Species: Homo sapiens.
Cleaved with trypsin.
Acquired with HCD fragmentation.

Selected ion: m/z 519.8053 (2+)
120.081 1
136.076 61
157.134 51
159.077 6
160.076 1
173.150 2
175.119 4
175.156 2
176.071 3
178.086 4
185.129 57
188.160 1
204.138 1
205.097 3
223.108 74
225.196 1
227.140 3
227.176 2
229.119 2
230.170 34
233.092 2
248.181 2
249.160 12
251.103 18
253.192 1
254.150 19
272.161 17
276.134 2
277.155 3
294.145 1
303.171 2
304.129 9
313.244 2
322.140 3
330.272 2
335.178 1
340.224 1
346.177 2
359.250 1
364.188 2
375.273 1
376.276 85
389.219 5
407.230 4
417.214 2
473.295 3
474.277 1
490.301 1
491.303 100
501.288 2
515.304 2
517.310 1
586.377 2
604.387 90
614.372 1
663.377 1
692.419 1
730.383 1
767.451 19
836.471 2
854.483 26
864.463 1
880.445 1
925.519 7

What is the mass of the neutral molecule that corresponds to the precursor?
Using (m/z − 1.00728) × 2, the mass is 1037.596 Da.

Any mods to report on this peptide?
Yes, the following: a TMT 6/10/11-plex tag on K7.

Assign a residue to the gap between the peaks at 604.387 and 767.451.
The gap comes to 163.064. The residue that fits is tyrosine (Y), residue mass 163.063.

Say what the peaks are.
immonium Y at 136.076 | a2 at 157.134 | int(AS) at 159.077 | b2 at 185.129 | int(SY-CO) at 223.108 | int(LD) at 229.119 | cleaved tag at 230.170 | int(SY-H2O) at 233.092 | int(YL-CO) at 249.160 | int(SY) at 251.103 | b3-H2O at 254.150 | b3 at 272.161 | int(YL) at 277.155 | int(ASY-H2O) at 304.129 | int(ASY) at 322.140 | int(SYL-H2O) at 346.177 | y1-NH3 at 359.250 | int(SYL) at 364.188 | y1 at 376.276 | b4-H2O at 417.214 | y2-H2O at 473.295 | y2-NH3 at 474.277 | y2 at 491.303 | y3-H2O at 586.377 | y3 at 604.387 | y4 at 767.451 | y5-H2O at 836.471 | y5 at 854.483 | y6 at 925.519

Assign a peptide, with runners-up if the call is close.
LASYLDK[TMT6plex] (confidence 99%)